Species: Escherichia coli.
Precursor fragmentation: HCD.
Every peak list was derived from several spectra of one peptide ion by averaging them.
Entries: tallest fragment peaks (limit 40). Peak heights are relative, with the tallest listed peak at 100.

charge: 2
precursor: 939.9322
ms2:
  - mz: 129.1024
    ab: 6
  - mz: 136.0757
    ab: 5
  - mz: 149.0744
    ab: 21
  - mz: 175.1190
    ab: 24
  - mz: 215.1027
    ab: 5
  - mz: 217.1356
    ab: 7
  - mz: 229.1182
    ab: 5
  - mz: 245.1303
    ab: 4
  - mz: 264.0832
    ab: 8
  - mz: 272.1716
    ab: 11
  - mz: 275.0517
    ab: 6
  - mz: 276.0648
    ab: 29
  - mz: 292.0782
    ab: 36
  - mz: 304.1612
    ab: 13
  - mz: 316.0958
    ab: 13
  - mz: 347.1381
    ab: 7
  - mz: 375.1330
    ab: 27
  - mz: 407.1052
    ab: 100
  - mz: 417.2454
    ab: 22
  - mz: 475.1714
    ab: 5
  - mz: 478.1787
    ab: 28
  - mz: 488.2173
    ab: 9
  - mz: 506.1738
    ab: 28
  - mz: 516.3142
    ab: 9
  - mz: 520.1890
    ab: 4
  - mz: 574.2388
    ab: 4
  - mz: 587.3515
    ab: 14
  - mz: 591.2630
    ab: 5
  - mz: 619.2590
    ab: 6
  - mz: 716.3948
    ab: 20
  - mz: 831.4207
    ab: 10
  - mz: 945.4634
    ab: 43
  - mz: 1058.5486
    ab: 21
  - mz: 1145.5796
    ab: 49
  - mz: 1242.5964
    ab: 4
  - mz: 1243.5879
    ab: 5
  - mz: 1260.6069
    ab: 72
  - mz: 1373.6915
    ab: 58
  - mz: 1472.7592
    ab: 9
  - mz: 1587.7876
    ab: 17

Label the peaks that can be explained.
407.1052 [b3], 1260.6069 [y11], 1373.6915 [y12], 1145.5796 [y10], 945.4634 [y8], 292.0782 [b2], 276.0648 [internal C(cam)D], 506.1738 [b4], 478.1787 [a4], 375.1330 [internal C(cam)DV], 175.1190 [y1], 417.2454 [y3], 1058.5486 [y9], 716.3948 [y6], 1587.7876 [y14], 587.3515 [y5], 304.1612 [y2], 831.4207 [y7], 1472.7592 [y13], 516.3142 [y4], 488.2173 [internal C(cam)DVL], 264.0832 [a2], 619.2590 [b5], 1243.5879 [y11-NH3], 591.2630 [a5], 229.1182 [internal LD], 215.1027 [internal DV], 1242.5964 [y11-H2O]

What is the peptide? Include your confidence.
MC(cam)DVLDSINDEAVIER
ID confidence: near certain

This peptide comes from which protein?
Serine hydroxymethyltransferase (glyA, P0A825), residues 386 to 401.

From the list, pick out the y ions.
y1, y2, y3, y4, y5, y6, y7, y8, y9, y10, y11, y12, y13 and y14.